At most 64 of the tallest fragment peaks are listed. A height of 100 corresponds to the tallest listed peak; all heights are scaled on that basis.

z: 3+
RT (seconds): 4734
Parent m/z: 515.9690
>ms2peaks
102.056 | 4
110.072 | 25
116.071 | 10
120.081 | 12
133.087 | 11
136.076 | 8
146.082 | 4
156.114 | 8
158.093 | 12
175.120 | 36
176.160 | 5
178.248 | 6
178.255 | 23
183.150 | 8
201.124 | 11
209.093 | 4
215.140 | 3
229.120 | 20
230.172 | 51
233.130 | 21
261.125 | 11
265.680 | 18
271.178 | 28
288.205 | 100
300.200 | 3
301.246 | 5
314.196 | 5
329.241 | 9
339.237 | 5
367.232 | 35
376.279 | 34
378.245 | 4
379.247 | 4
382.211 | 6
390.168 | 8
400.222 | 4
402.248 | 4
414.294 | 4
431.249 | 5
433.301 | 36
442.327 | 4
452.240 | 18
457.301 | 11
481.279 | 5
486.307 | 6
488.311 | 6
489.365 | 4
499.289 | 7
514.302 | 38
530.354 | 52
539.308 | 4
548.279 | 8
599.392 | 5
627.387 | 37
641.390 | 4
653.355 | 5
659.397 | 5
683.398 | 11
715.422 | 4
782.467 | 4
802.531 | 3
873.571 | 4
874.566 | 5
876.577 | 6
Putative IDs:
- (+229.16)-HFLPYEPGK(+229.16) (high)
Mods: a TMT 6/10/11-plex tag on the N-terminus and a TMT 6/10/11-plex tag on K9 | Theoretical neutral mass: 1544.8757 Da | Precursor mass error: +6.1 ppm | Explained intensity: 45% | Protein match: Heat-inducible transcription repressor HrcA (hrcA, B8FUN6) | Protein positions: 139-147 | Species: Desulfitobacterium hafniense | Measured neutral mass: 1544.885 Da | Termini: one end was not made by the enzyme
Peak labels:
* 102.056 = imm. E
* 110.072 = imm. H
* 120.081 = imm. F
* 136.076 = imm. Y
* 230.172 = whole tag
* 265.680 = y3^2+
* 314.196 = b3^2+
* 339.237 = a1
* 367.232 = b1
* 376.279 = y1
* 390.168 = internal PYE
* 433.301 = y2
* 486.307 = a2
* 514.302 = b2
* 530.354 = y3
* 599.392 = a3
* 627.387 = b3
* 641.390 = y4-H2O
* 659.397 = y4

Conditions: The sample was sourced from Desulfitobacterium hafniense DCB-2. enzyme=trypsin. Fragmentation by HCD; spectra measured on Orbitrap Fusion Lumos.